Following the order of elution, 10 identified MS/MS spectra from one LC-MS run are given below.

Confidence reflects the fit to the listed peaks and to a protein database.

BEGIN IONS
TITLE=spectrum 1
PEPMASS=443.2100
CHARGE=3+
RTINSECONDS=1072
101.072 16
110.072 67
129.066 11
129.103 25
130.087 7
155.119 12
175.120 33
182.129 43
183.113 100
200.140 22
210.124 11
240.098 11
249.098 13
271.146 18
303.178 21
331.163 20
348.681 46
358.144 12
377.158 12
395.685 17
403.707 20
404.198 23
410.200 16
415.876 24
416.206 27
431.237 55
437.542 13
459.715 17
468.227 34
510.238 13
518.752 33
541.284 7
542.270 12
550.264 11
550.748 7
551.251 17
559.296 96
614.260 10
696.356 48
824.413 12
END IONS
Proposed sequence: QVM(ox)EQHQQQR (confidence 0.99)
Calculated monoisotopic mass: 1326.6099 Da; Matched intensity: 56%; Taxon: Homo sapiens; Precursor neutral mass: 1326.608 Da; Residues the ladder does not order: Q1-V2, M3-E4
Interpreted peaks:
175.120 y1 +R
303.178 y2 +Q
431.237 y3 +Q
559.296 y4 +Q
696.356 y5 +H
348.681 y5^2+
824.413 y6 +Q
550.748 y8^2+ +M(ox)E
541.284 y4-H2O
542.270 y4-NH3
404.198 y6-NH3^2+
468.227 y7-H2O^2+
518.752 y8-CH4SO^2+
210.124 b2-H2O
358.144 b3-NH3
614.260 b5-H2O
101.072 a1
200.140 a2
110.072 immonium H

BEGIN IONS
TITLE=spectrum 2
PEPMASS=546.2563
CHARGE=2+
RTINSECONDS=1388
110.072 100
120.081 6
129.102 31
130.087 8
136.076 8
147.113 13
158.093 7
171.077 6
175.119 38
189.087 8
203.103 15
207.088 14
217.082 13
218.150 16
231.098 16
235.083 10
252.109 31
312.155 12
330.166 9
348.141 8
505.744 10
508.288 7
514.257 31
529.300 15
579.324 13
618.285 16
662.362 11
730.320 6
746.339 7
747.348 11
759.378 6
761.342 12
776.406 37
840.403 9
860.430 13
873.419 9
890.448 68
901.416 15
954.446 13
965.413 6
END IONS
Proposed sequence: HNNM(ox)ASFVR (confidence 0.99)
Calculated monoisotopic mass: 1090.4978 Da; Matched intensity: 57%; Precursor neutral mass: 1090.498 Da; Residues the ladder does not order: N3-M4, S6-V8
Interpreted peaks:
175.119 y1 +R
508.288 y4 +SFV
579.324 y5 +A
840.403 y7 +NM(ox)
954.446 y8 +N
252.109 b2 +HN
158.093 y1-NH3
662.362 y6-CH4SO
776.406 y7-CH4SO
890.448 y8-CH4SO
235.083 b2-NH3
348.141 b3-H2O
514.257 p-CH4SO^2+
110.072 immonium H
120.081 immonium F

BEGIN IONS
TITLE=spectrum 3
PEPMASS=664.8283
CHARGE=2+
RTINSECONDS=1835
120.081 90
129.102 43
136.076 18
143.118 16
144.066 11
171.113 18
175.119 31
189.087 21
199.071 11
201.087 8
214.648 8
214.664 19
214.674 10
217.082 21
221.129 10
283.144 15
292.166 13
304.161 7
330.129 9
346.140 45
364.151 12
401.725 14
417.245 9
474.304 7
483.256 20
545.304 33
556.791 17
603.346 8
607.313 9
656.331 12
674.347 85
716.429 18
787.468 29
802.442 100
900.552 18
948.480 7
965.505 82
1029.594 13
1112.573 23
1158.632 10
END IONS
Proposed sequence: DTFYKEQLER (confidence 0.99)
Calculated monoisotopic mass: 1327.6408 Da; Matched intensity: 72%; Taxon: Homo sapiens; Precursor neutral mass: 1327.642 Da; Residues the ladder does not order: none
Interpreted peaks:
175.119 y1 +R
304.161 y2 +E
417.245 y3 +L
545.304 y4 +Q
674.347 y5 +E
802.442 y6 +K
401.725 y6^2+
965.505 y7 +Y
483.256 y7^2+
1112.573 y8 +F
556.791 y8^2+
607.313 y9^2+ +T
217.082 b2 +DT
364.151 b3 +F
656.331 y5-H2O
948.480 y7-NH3
199.071 b2-H2O
346.140 b3-H2O
189.087 a2
292.166 internal-YK
120.081 immonium F
136.076 immonium Y
Probable second peptide in the scan: VAEELALEQAKK, 2+, precursor 664.87. Ions: b2 171.113, y4 474.304, y5 603.346, y6 716.429, y7 787.468, y8 900.552, y9 1029.594, y10 1158.632

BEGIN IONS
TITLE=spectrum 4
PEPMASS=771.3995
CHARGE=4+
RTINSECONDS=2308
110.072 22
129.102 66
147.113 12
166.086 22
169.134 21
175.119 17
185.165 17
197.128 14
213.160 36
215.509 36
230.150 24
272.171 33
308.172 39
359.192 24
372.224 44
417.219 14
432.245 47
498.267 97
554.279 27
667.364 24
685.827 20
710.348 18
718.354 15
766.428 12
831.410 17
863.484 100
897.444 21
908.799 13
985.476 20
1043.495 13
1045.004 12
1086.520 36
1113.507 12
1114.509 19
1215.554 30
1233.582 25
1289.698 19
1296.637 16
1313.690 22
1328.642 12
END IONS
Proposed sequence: TKEPIQM(ox)DAEHREVLPESLPVLHNQR (confidence 0.90)
Calculated monoisotopic mass: 3081.5666 Da; Matched intensity: 35%; Taxon: Homo sapiens; Precursor neutral mass: 3081.569 Da; Residues the ladder does not order: T1-K2, P4-L15, P16-L19, N24-Q25
Interpreted peaks:
175.119 y1 +R
417.219 y3 +NQ
554.279 y4 +H
667.364 y5 +L
766.428 y6 +V
863.484 y7 +P
432.245 y7^2+
1289.698 y11
908.799 y23^3+
230.150 b2 +TK
359.192 b3 +E
897.444 b15^2+
1045.004 b18-H2O^2+
110.072 immonium H

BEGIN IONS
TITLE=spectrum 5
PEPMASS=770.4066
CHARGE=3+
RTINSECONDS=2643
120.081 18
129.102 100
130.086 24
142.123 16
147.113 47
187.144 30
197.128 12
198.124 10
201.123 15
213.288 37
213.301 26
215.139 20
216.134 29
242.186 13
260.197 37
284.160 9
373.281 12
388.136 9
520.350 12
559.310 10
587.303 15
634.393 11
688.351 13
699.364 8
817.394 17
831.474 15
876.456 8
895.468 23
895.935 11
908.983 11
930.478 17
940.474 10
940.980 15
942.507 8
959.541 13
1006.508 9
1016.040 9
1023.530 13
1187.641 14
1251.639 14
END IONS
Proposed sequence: LTSKEEELKDIQNM(ox)NFLLK (confidence 0.99)
Calculated monoisotopic mass: 2308.1984 Da; Matched intensity: 79%; Taxon: Homo sapiens; Precursor neutral mass: 2308.198 Da; Residues the ladder does not order: L1-T2, S3-K4, N13-M14
Interpreted peaks:
147.113 y1 +K
260.197 y2 +L
373.281 y3 +L
187.144 y3^2+
520.350 y4 +F
634.393 y5 +N
895.468 y7 +NM(ox)
1023.530 y8 +Q
1251.639 y10 +DI
940.474 y15^2+
215.139 b2 +LT
559.310 b5 +SKE
688.351 b6 +E
817.394 b7 +E
930.478 b8 +L
587.303 b10^2+ +KD
129.102 y1-H2O
130.086 y1-NH3
242.186 y2-H2O
831.474 y7-CH4SO
1006.508 y8-NH3
1187.641 y10-CH4SO
197.128 b2-H2O
284.160 b3-H2O
699.364 b12-NH3^2+
198.124 internal-SK-H2O
216.134 internal-SK
388.136 internal-EEE
120.081 immonium F
940.980 y15^2+ iso1

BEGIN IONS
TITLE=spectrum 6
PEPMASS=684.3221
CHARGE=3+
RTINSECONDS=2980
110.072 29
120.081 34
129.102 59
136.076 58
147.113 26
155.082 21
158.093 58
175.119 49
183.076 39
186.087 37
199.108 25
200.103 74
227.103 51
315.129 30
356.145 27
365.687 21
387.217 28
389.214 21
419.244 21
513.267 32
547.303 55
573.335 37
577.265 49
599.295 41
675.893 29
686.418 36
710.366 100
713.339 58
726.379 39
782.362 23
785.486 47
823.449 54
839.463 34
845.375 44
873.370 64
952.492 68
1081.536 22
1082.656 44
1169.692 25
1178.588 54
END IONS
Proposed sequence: MVRPDNC(cam)PEELYQLMR (confidence 0.99)
Calculated monoisotopic mass: 2049.9434 Da; Matched intensity: 53%; Taxon: Homo sapiens; Precursor neutral mass: 2049.944 Da; Residues the ladder does not order: M1-R3, P4-D5, L14-M15
Interpreted peaks:
175.119 y1 +R
419.244 y3 +LM
547.303 y4 +Q
710.366 y5 +Y
823.449 y6 +L
952.492 y7 +E
1081.536 y8 +E
1178.588 y9 +P
387.217 b3 +MVR
599.295 b5 +PD
713.339 b6 +N
873.370 b7 +C(cam)
158.093 y1-NH3
845.375 a7
199.108 internal-PE-CO
227.103 internal-PE
356.145 internal-PEE
136.076 immonium Y

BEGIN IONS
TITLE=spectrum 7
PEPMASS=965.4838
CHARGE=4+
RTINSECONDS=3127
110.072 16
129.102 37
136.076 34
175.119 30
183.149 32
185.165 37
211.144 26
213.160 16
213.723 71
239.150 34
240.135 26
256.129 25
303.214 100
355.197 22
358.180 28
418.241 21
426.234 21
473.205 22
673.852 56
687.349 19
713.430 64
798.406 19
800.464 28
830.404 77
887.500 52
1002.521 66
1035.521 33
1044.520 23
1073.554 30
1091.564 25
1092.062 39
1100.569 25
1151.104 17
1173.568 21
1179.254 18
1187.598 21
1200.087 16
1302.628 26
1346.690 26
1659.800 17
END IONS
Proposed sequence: QKTENVFVDEPLIHATTYIPLM(ox)DNADSSPVVDKR (confidence 0.90)
Calculated monoisotopic mass: 3857.9146 Da; Matched intensity: 69%; Taxon: Homo sapiens; Precursor neutral mass: 3857.906 Da; Residues the ladder does not order: Q1-I13, H14-I19, P20-M22, P29-V31
Interpreted peaks:
175.119 y1 +R
303.214 y2 +K
418.241 y3 +D
713.430 y6 +PVV
800.464 y7 +S
887.500 y8 +S
1002.521 y9 +D
1073.554 y10 +A
1187.598 y11 +N
1302.628 y12 +D
1659.800 y15 +PLM(ox)
830.404 y15^2+
1173.568 y21^2+
1100.569 b19^2+
798.406 y15-CH4SO^2+
239.150 b2-H2O
240.135 b2-NH3
1035.521 b18-NH3^2+
1091.564 b19-H2O^2+
1092.062 b19-NH3^2+
183.149 internal-PL-CO
211.144 internal-PL
358.180 internal-PLM(ox)
473.205 internal-PLM(ox)D
110.072 immonium H
136.076 immonium Y

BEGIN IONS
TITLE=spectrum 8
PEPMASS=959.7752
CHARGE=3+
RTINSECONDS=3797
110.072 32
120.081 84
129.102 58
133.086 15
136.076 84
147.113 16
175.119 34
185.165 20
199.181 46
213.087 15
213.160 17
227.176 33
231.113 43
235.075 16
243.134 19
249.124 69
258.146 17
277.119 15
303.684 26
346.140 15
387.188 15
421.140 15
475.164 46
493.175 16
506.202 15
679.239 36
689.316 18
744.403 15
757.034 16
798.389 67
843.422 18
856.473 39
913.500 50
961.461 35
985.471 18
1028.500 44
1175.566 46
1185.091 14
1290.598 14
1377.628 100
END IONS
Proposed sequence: EFSM(ox)ADFLLETTVSDFGQSHLTEEK (confidence 0.90)
Calculated monoisotopic mass: 2876.3062 Da; Matched intensity: 57%; Taxon: Homo sapiens; Precursor neutral mass: 2876.304 Da; Residues the ladder does not order: E1-F2, S3-V13, G17-Q18, S19-E24
Interpreted peaks:
147.113 y1 +K
843.422 y7
1028.500 y9 +GQ
1175.566 y10 +F
1290.598 y11 +D
1377.628 y12 +S
689.316 y12^2+
277.119 b2 +EF
129.102 y1-H2O
258.146 y2-H2O
387.188 y3-H2O
346.140 b3-H2O
493.175 b4-H2O
679.239 b6-H2O
249.124 a2
199.181 internal-LL-CO
227.176 internal-LL
235.075 internal-SM(ox)
243.134 internal-LE
421.140 internal-SM(ox)AD
110.072 immonium H
120.081 immonium F

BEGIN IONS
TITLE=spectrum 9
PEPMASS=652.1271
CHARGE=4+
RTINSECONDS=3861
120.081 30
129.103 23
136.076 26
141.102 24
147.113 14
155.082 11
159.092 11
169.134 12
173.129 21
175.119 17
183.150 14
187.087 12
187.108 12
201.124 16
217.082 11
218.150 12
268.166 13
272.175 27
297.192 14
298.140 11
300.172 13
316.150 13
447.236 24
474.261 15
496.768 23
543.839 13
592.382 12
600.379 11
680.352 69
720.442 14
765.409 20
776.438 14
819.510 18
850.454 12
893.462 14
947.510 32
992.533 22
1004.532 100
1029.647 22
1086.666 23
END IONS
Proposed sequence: VPFIHVGNQVVSELGPIVQFVKAK (confidence 0.90)
Calculated monoisotopic mass: 2604.4792 Da; Matched intensity: 37%; Taxon: Homo sapiens; Precursor neutral mass: 2604.479 Da; Residues the ladder does not order: V1-Q9, V10-E13, P16-I17, F20-K22
Interpreted peaks:
147.113 y1 +K
218.150 y2 +A
592.382 y5 +FVK
720.442 y6 +Q
819.510 y7 +V
1029.647 y9 +PI
1086.666 y10 +G
543.839 y10^2+
600.379 y11^2+ +L
992.533 b9
496.768 b9^2+
129.103 y1-H2O
201.124 y2-NH3
169.134 a2
268.166 internal-LGP
298.140 internal-VSE-H2O
316.150 internal-VSE
120.081 immonium F
Probable second peptide in the scan: LWGPGLPNFFR, 2+, precursor 652.35. Ions: y1 175.119, b2 300.172, y5 680.352, y7 850.454, y8 947.510, y9 1004.532

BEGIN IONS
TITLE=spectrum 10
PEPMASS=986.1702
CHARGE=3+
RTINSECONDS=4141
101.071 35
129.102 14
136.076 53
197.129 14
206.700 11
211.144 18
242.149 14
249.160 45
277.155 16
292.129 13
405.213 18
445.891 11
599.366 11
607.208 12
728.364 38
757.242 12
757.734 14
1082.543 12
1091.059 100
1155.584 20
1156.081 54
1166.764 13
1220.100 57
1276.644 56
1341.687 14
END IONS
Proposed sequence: LYQLEEPLSSILDRDDIFVYEVSGR (confidence 0.90)
Calculated monoisotopic mass: 2955.4866 Da; Matched intensity: 81%; Taxon: Homo sapiens; Precursor neutral mass: 2955.489 Da; Residues the ladder does not order: L1-Y2, P7-D13, R14-R25
Interpreted peaks:
728.364 y12^2+
1091.059 y19^2+
1155.584 y20^2+ +E
1220.100 y21^2+ +E
1276.644 y22^2+ +L
277.155 b2 +LY
405.213 b3 +Q
1082.543 y19-NH3^2+
249.160 a2
211.144 internal-PL
242.149 internal-QL
292.129 internal-YQ
101.071 immonium Q
136.076 immonium Y
1156.081 y20^2+ iso1

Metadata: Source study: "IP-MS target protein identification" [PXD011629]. Sample conditions: material: SDS-PAGE gel band of immunoprecipitate; treatment: immunoprecipitation with monoclonal antibody; extract: antibody pull-down, in-gel digest. Proteins were cut into peptides with trypsin. Fragmentation mode: HCD.